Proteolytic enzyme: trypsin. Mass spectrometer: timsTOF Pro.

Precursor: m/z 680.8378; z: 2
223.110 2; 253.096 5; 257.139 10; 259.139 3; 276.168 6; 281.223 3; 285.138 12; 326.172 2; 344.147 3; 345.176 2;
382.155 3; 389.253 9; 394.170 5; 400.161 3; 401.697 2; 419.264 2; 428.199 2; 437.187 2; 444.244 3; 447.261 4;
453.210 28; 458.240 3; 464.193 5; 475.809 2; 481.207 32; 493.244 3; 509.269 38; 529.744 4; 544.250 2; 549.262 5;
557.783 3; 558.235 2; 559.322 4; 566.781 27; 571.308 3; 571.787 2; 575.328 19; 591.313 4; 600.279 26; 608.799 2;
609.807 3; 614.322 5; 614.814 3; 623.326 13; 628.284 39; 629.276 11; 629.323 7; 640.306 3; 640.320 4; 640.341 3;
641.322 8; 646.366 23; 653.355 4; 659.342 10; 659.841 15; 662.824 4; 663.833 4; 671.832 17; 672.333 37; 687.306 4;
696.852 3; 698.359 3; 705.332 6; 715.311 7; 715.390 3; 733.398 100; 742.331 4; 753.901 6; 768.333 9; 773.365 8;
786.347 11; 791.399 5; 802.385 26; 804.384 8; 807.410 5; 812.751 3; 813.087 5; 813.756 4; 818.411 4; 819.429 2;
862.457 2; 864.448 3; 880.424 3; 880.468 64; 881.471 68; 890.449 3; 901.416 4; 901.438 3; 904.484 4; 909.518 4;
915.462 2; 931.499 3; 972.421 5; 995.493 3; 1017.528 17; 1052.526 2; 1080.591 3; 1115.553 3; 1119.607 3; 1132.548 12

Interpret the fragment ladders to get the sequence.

With m/z 680.8378 and charge 2+, the precursor has a neutral mass of 1359.661 Da.

y series | from C-terminus | start H2O + H+ (19.018):
y2 276.168: +257.150 = a gap that could be E + K, or R + T
y3 389.253: +113.085 = L/I
y4 575.328: +186.075 = W
y5 646.366: +71.038 = A
y6 733.398: +87.032 = S
y7 880.468: +147.070 = F
y8 1017.528: +137.060 = H
y9 1132.548: +115.020 = D
Step from the last y ion to MH+: 228.12 = a gap that could be D + L/I, or E + V

For the b series, read from the N-terminus and start from a proton (1.007):
b 344.147: +343.140 = a gap, not read here
b 481.207: +137.060 = H
b 628.284: +147.077 = F
b 715.311: +87.027 = S
b 786.347: +71.036 = A
b 972.421: +186.074 = W
Gap from the last b ion to MH+ - H2O: 370.24 = a gap, not read here

What the steps support is (228.12 Da)DHFSAWL(257.150 Da); they leave the rest open. Any L could be I.

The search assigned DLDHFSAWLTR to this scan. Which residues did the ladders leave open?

DL accounts for the 228.12 gap (calc. 228.111).
TR accounts for the 257.150 gap (calc. 257.149).
The whole peptide comes to 1359.657 Da, against 1359.661 measured.

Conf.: very high, 99%
Interpreted peaks: 276.168 (y2), 389.253 (y3), 575.328 (y4), 646.366 (y5), 733.398 (y6), 880.468 (y7), 1017.528 (y8), 509.269 (y8 2+), 1132.548 (y9), 566.781 (y9 2+), 623.326 (y10 2+), 344.147 (b3), 481.207 (b4), 628.284 (b5), 715.311 (b6), 786.347 (b7), 972.421 (b8), 259.139 (y2-NH3), 715.390 (y6-H2O), 862.457 (y7-H2O), 557.783 (y9-H2O 2+), 614.322 (y10-H2O 2+), 614.814 (y10-NH3 2+), 768.333 (b7-H2O), 453.210 (a4), 600.279 (a5), 671.832 (precursor-H2O 2+), 672.333 (precursor-NH3 2+), 253.096 (int(DH)), 257.139 (int(HF-CO)), 285.138 (int(HF)), 400.161 (int(DHF)), 458.240 (int(SAWL)), 881.471 (y7 13C)